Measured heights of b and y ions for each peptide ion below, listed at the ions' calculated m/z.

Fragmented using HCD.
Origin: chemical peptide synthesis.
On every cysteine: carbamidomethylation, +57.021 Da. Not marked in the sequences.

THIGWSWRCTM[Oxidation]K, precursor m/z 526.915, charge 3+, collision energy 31
147.113 <100> y(1)
239.114 <999> b(2)
294.148 <30> y(2)
352.198 <220> b(3)
395.196 <10> y(3)
409.219 <20> b(4)
492.723 <50> y(7)++
512.759 <10> b(8)++
555.227 <20> y(4)
585.763 <80> y(8)++
592.775 <30> b(9)++
595.299 <20> b(5)
614.273 <539> y(9)++
643.298 <60> b(10)++
670.816 <729> y(10)++
682.331 <10> b(6)
711.328 <20> y(5)
739.345 <20> y(11)++
897.407 <30> y(6)
984.439 <50> y(7)
1227.540 <10> y(9)

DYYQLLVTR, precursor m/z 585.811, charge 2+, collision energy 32
175.119 <130> y(1)
276.167 <230> y(2)
279.098 <460> b(2)
365.235 <10> y(6)++
375.235 <350> y(3)
442.161 <120> b(3)
446.766 <30> y(7)++
488.319 <689> y(4)
570.219 <60> b(4)
601.403 <999> y(5)
683.304 <50> b(5)
729.462 <869> y(6)
892.525 <759> y(7)

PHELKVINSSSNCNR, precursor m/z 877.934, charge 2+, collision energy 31
175.119 <50> y(1)
235.119 <999> b(2)
364.162 <500> b(3)
477.246 <380> b(4)
605.341 <330> b(5)
704.409 <190> b(6)
760.878 <70> y(13)++
817.493 <110> b(7)
824.332 <220> y(7)
829.407 <480> y(14)++
938.374 <519> y(8)
1051.458 <929> y(9)
1150.527 <809> y(10)
1278.622 <460> y(11)
1391.706 <360> y(12)
1520.749 <290> y(13)

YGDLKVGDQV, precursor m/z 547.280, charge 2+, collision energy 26
118.086 <330> y(1)
221.092 <809> b(2)
246.145 <150> y(2)
336.119 <979> b(3)
418.193 <120> y(4)
424.711 <150> b(8)++
449.203 <290> b(4)
488.740 <390> b(9)++
517.262 <270> y(5)
577.298 <110> b(5)
645.357 <619> y(6)
676.366 <280> b(6)
733.388 <120> b(7)
758.441 <450> y(7)
848.415 <629> b(8)
873.468 <759> y(8)
930.489 <999> y(9)
976.473 <579> b(9)

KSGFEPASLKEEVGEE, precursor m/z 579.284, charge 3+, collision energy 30
148.060 <999> y(1)
216.134 <30> b(2)
273.156 <10> b(3)
275.137 <10> b(5)++
277.103 <50> y(2)
323.663 <50> b(6)++
334.124 <60> y(3)
420.224 <60> b(4)
433.193 <20> y(4)
549.267 <480> b(5)
587.809 <60> b(11)++
594.293 <10> y(11)++
646.320 <20> b(6)
652.330 <170> b(12)++
701.864 <100> b(13)++
717.357 <110> b(7)
730.375 <110> b(14)++
794.896 <120> b(15)++
804.389 <80> b(8)
819.373 <40> y(7)
917.473 <140> b(9)
932.457 <10> y(8)
1019.489 <30> y(9)
1045.568 <20> b(10)
1174.610 <10> b(11)

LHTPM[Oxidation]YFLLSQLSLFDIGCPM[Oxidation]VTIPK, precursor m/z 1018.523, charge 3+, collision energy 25
147.113 <20> y(1)
244.166 <509> y(2)
352.198 <30> b(3)
357.250 <60> y(3)
458.297 <30> y(4)
481.246 <20> y(8)++
510.255 <20> b(8)++
566.797 <70> b(9)++
596.286 <20> b(5)
610.313 <20> b(10)++
674.342 <60> b(11)++
730.884 <50> b(12)++
774.400 <20> b(13)++
801.454 <160> y(7)
904.476 <50> b(15)++
906.418 <20> b(7)
961.485 <150> y(8)
961.990 <90> b(16)++
1018.532 <979> b(17)++
1019.502 <999> b(8)
1131.590 <80> y(10)
1132.586 <170> b(9)
1219.618 <50> b(10)
1246.617 <160> y(11)
1393.685 <120> y(12)
1460.761 <30> b(12)
1593.802 <20> y(14)

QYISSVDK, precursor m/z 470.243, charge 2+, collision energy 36
147.113 <420> y(1)
262.140 <989> y(2)
292.129 <60> b(2)
361.208 <250> y(3)
405.213 <20> b(3)
448.240 <320> y(4)
535.272 <999> y(5)
648.356 <320> y(6)
793.373 <10> b(7)
811.420 <40> y(7)

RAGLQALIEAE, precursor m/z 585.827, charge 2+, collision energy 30
148.060 <679> y(1)
219.098 <709> y(2)
263.658 <40> b(5)++
299.177 <230> b(6)++
348.140 <110> y(3)
355.719 <490> b(7)++
398.251 <40> b(4)
412.261 <270> b(8)++
461.224 <40> y(4)
476.782 <100> b(9)++
526.310 <120> b(5)
597.347 <500> b(6)
710.431 <999> b(7)
823.515 <669> b(8)
952.557 <659> b(9)
1023.595 <170> b(10)

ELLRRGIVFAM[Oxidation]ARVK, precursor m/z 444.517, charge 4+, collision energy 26
147.113 <257> y(1)
237.163 <29> y(4)++
246.181 <29> y(2)
280.180 <57> b(7)+++
310.681 <114> y(5)++
334.714 <86> b(5)++
346.200 <114> y(6)++
402.282 <86> y(3)
419.734 <86> y(7)++
419.767 <86> b(7)++
421.917 <29> y(11)+++
434.917 <57> b(11)+++
469.301 <828> b(8)++
473.319 <514> y(4)
510.629 <599> b(13)+++
542.835 <999> b(9)++
543.652 <428> b(14)+++
549.340 <86> y(14)+++
554.321 <29> y(10)++
578.353 <942> b(10)++
620.355 <200> y(5)
632.371 <57> y(11)++
651.871 <57> b(11)++
691.392 <57> y(6)